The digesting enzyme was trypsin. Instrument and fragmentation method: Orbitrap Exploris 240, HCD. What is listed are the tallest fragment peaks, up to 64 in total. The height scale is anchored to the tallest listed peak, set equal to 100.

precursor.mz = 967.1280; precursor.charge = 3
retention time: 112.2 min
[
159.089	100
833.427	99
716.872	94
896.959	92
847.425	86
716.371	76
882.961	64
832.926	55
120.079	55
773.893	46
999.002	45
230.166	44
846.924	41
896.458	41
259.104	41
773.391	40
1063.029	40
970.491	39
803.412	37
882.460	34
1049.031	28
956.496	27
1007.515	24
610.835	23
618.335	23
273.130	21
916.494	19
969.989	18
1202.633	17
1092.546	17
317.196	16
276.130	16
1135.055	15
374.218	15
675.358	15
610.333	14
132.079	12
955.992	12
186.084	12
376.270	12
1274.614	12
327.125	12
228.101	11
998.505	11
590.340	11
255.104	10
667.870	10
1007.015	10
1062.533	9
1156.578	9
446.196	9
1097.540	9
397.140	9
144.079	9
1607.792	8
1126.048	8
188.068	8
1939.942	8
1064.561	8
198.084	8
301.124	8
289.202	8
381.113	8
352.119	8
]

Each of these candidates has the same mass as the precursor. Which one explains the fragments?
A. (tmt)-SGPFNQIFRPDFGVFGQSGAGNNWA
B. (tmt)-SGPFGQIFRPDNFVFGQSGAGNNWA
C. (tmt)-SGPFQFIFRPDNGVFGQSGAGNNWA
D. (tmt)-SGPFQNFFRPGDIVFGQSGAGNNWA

Option B, (tmt)-SGPFGQIFRPDNFVFGQSGAGNNWA.

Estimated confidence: 99%
What each peak is: immonium W (159.089) | b11++ isotope (716.872) | b11++ (716.371) | immonium F (120.079) | b12++ isotope (773.893) | whole tag (230.166) | b13++ (846.924) | b14++ (896.458) | b12++ (773.391) | b15++ isotope (970.491) | b6+ (803.412) | b4+ (618.335) | b7+ (916.494) | b15++ (969.989) | b9-NH3+ (1202.633) | b1+ (317.196) | y2+ (276.130) | b2+ (374.218) | b5+ (675.358) | b9++ (610.333) | internal GAG (186.084) | internal PDN (327.125) | b16++ (998.505) | a4+ (590.340) | b17++ (1062.533) | b18-NH3++ (1097.540) | b19-NH3++ (1126.048) | a1+ (289.202)